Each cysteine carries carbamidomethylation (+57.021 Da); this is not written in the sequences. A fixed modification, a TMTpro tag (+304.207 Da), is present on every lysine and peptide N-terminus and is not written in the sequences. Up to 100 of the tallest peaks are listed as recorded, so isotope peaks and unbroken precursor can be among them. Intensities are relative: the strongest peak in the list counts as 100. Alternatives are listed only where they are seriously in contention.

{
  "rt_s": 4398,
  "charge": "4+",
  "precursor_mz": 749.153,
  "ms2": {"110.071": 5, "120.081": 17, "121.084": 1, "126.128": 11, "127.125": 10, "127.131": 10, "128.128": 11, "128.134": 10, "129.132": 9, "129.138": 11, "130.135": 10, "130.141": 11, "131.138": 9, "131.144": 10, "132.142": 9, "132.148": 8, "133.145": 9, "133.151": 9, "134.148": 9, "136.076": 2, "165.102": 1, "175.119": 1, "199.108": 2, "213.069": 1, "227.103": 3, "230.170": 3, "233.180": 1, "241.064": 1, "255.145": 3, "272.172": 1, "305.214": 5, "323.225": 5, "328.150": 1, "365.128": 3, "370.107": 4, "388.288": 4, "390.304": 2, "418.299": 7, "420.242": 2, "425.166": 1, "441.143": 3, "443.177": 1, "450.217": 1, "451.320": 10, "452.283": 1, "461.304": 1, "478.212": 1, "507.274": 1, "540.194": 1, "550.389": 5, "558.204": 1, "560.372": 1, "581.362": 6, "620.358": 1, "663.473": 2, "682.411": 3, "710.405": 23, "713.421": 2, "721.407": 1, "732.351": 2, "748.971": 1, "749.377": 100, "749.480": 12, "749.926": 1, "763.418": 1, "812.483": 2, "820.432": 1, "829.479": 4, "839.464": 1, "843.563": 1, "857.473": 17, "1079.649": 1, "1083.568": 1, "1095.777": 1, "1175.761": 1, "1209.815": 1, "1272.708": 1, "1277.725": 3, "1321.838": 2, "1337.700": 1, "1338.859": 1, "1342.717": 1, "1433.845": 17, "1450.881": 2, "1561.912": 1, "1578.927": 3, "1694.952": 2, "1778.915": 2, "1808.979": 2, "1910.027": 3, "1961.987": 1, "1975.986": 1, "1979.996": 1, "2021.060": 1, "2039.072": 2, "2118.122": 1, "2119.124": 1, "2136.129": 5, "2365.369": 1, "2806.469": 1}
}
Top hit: unassigned
Precursor neutral mass: 2992.583 Da

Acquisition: Sample species: Rattus norvegicus. The sample: material: hippocampus; time: young adult (8 weeks old at start); tmt mix: ethanol gavage and water gavage rats; fraction: 21. For digestion, trypsin was used. Acquisition instrument: Q Exactive HF.